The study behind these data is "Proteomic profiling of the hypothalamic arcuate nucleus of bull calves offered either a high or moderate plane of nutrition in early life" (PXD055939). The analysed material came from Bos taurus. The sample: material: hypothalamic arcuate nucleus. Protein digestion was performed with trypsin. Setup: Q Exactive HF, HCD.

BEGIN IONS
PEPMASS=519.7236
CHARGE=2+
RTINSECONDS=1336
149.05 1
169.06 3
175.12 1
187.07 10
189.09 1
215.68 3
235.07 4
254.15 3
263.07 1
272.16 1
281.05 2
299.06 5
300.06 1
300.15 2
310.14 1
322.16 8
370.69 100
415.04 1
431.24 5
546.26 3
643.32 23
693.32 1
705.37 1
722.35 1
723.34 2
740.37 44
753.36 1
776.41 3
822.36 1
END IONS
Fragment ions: 693.32 is y6, 822.36 is y7, 189.09 is a2
Possible identities:
  DTEDGSTWK (probable)
PTMs: none; Elemental formula: C43H63N11O19; Error: +2.4 ppm; Matched intensity: 1%; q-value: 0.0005; Neutral mass: 1037.433 Da
Likely interfering peptide: EGIPPDQQR (2+, m/z 520.26): 175.12 is y1, 187.07 is b2, 300.15 is b3, 431.24 is y3, 546.26 is y4, 643.32 is y5, 740.37 is y6